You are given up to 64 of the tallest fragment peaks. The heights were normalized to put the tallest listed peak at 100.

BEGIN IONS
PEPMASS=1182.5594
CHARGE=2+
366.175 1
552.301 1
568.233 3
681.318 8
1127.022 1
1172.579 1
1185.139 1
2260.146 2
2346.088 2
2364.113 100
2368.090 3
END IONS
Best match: IHDSDIPEEYEEELLYEIK (low)
Peak labels: 2364.113 precursor, 681.318 b6, 568.233 b5, 366.175 b3, 552.301 y4

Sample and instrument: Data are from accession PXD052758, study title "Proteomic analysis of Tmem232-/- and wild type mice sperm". The biological source of the sample is Mus musculus. Experimental condition: material: sperm from caudal epididymis; time: 8 weeks old; multiplexed genotypes: Tmem232 knockout and wild type. The proteins were cleaved with trypsin. Tandem mass spectra were obtained on timsTOF Pro. Note that fragments of known charge are reported as if singly charged.